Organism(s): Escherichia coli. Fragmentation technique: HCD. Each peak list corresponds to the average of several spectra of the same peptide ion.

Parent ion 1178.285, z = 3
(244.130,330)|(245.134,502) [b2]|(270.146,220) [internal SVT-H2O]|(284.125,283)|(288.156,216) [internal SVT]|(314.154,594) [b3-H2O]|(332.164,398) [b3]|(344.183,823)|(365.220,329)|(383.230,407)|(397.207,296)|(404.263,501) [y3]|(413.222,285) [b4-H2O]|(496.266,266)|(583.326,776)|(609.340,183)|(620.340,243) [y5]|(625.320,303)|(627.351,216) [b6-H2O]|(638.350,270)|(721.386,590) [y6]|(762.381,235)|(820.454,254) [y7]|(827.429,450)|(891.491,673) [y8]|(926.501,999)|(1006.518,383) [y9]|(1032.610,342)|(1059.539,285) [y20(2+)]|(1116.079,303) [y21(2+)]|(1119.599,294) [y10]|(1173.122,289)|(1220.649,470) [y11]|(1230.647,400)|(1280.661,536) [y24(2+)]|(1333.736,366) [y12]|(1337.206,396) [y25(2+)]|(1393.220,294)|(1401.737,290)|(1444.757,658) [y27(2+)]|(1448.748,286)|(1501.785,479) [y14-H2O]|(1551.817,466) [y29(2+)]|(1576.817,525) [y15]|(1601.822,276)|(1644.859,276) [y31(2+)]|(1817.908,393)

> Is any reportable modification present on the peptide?
Negative.

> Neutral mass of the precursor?
3531.833 Da, where the mass equals 3 times (m/z − 1.00728).

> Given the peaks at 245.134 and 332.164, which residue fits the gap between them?
A gap of 87.030 fits serine (S), residue mass 87.032.

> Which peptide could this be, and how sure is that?
MISVTLSQLTDILNGELQGADITLDAVTTDTRK (prob. 99%)

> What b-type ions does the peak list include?
b2 and b3.

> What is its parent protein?
UDP-N-acetylmuramoyl-tripeptide--D-alanyl-D-alanine ligase (murF, P11880), residues 1 to 33.